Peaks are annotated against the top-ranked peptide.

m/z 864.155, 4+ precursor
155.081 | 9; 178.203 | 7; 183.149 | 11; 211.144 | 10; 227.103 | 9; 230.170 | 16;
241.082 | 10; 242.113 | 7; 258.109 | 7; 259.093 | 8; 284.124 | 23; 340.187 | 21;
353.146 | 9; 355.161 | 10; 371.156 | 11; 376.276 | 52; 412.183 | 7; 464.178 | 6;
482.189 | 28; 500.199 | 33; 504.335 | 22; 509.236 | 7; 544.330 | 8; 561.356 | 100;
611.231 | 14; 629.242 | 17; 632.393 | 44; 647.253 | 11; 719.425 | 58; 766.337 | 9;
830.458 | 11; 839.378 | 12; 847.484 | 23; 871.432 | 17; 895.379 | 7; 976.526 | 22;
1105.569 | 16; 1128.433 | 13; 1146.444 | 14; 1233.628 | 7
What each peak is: 561.356 is y3; 719.425 is y5; 376.276 is y1; 632.393 is y4; 500.199 is b5-H2O; 847.484 is y6; 284.124 is internal PAD; 504.335 is y2; 976.526 is y7; 340.187 is internal EPL; 871.432 is y15^2; 629.242 is b6-H2O; 230.170 is tag ion; 1105.569 is y8; 1146.444 is b11; 1128.433 is b11-H2O; 371.156 is internal PADS; 647.253 is b6; 183.149 is internal PL-CO; 830.458 is y6-NH3; 211.144 is internal PL; 241.082 is b2-H2O; 355.161 is internal PEQ; 227.103 is internal EP; 155.081 is internal GP; 259.093 is b2; 544.330 is y3-NH3; 258.109 is internal EQ; 1233.628 is y9; 509.236 is internal PGAGPE; 412.183 is internal GPEQ
Likeliest peptide: EETGTEPADSEPLELGGPGAGPEQEEQSAGQK(+229.16)
Est. probability: 0.90
Lower-ranked matches: n/a
Modifications: a TMT 6/10/11-plex tag on K32
Chemical formula: C140[13C]4H226N37[15N]O60
Calculated monoisotopic mass: 3452.5906 Da
Share of listed intensity explained: 86%
Taxon: Mus musculus
Measured neutral mass: 3452.591 Da

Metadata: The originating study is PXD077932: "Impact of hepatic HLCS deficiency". Sample: Mus musculus. The sample: run type: fraction series; material: liver; genotype: Hlcs floxed; time: 24 h fasted; tmt mix: eGFP-injected control and iCre-injected Hlcs liver knockout; fraction: 21. Digestion enzyme: trypsin. Peptides were fragmented with HCD and the spectra were recorded on Orbitrap Fusion Lumos.